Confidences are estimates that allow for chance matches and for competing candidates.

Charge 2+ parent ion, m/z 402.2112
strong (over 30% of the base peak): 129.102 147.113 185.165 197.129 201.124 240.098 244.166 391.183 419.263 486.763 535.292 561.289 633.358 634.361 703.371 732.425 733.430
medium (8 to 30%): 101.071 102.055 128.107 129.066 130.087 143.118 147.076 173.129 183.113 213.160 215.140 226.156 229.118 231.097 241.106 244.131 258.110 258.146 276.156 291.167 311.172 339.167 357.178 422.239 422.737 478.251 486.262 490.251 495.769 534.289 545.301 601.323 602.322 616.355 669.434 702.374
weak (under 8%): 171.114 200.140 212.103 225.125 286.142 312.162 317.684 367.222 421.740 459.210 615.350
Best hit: ELAVDEK
Match probability: 0.99
PTMs: none | Calculated mass: 802.4072 Da | Intensity explained: 21% | Bonds covered: 5 of 6 | Species: Methanococcus maripaludis
What each peak is:
| m/z | ion |
|---|---|
| 561.289 | y(5) |
| 391.183 | y(3) |
| 129.102 | y(1)-H2O |
| 147.113 | y(1) |
| 490.251 | y(4) |
| 276.156 | y(2) |
| 102.055 | a(1) |
| 215.140 | a(2) |
| 258.146 | y(2)-H2O |
| 130.087 | y(1)-NH3 |
| 225.125 | b(2)-H2O |
Likely co-fragmented peptide: LVEQVVDKGSK, charge 3, m/z 401.23; its peaks: b(2) 213.160, y(3) 291.167, y(4) 419.263, y(5) 534.289, y(6) 633.358, y(7) 732.425

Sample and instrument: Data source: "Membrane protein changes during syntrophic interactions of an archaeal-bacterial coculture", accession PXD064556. Species in the dataset: Nitratidesulfovibrio vulgaris str. Hildenborough and Methanococcus maripaludis S2. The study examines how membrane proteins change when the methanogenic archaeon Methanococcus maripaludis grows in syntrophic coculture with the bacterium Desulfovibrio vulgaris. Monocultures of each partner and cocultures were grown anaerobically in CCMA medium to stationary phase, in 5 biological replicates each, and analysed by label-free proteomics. Sample conditions: treatment: monoculture; material: whole cells; medium: CCMA medium, anaerobic, 37 °C; time: stationary phase. Proteolysis: trypsin. MS/MS on Orbitrap Exploris 480, fragmentation by HCD.